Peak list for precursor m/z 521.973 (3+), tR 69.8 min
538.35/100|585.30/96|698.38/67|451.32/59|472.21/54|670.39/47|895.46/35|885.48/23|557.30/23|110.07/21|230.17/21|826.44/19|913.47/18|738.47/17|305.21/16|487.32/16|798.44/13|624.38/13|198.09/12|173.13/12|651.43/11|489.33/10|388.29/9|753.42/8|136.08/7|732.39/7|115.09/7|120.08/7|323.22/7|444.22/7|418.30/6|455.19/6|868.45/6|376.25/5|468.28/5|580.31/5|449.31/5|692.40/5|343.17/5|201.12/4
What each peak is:
451.32: y_1+ +K(+304.21)
538.35: y_2+ +S
651.43: y_3+ +L
738.47: y_4+ +S
343.17: b_3+ +RGE
472.21: b_4+ +E
585.30: b_5+ +L
698.38: b_6+ +L
826.44: b_7+ +Q
913.47: b_8+ +S
557.30: b_10++ +LS
455.19: b_4-NH3+
895.46: b_8-H2O+
444.22: a_4+
670.39: a_6+
798.44: a_7+
885.48: a_8+
173.13: int. SL-CO
201.12: int. SL
305.21: cleaved tag
Rank 1: RGEELLQSLSK(+304.21) (near certain)
Mods: a TMTpro tag on K11; Molecular formula: C61[13C]7H119N17[15N]2O22; Monoisotopic mass: 1562.8953 Da; Matched intensity: 78%; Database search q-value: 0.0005

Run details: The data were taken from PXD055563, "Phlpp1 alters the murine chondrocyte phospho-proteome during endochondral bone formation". Sample species: Mus musculus. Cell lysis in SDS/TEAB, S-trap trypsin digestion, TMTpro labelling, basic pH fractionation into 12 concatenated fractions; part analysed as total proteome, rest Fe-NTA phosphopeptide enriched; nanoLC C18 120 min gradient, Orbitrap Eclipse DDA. Sample conditions: material: chondrocytes; extract: total protein (unenriched); fraction: 12. Proteins were subjected to digestion with trypsin.